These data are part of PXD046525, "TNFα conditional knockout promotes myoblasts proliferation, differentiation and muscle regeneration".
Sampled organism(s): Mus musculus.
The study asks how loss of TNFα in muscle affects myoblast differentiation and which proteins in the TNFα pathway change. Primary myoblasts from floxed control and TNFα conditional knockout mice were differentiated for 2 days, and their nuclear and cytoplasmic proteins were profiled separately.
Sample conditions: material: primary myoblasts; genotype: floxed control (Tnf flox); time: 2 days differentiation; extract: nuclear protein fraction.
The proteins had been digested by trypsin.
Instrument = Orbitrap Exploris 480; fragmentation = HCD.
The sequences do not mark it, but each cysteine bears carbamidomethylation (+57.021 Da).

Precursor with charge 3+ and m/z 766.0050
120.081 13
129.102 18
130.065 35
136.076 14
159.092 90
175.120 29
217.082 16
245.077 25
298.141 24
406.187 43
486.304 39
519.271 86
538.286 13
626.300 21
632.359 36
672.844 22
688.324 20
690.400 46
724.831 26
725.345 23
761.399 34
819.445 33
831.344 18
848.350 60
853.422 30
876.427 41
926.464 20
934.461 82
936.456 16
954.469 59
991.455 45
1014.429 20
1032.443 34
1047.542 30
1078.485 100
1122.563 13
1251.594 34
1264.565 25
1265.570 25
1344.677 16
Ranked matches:
1. KMQNWCPSWSDDEIICAR [very high]
Modified residues: only the fixed ones | Precursor error: +2.6 ppm | Cleavages seen: 11 of 17 | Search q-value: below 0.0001 | Protein match: Eukaryotic translation initiation factor 2A (Eif2a, Q8BJW6) | Location: 127-144 | Taxon: Mus musculus | Neutral mass: 2294.993 Da | Order not fixed by the main ion series: K1-W5, P7-S8, C16-A17
Marked peaks: imm(W) 159.092; y1 175.120; internal DE-CO 217.082; internal DE 245.077; y3 406.187; y4 519.271; y5 632.359; b5 688.324; y12^2+ 724.831; y6 761.399; b6 848.350; y7 876.427; y8 991.455; b8-H2O 1014.429; b8 1032.443; y9 1078.485; y10 1264.565; y10 isotope 1265.570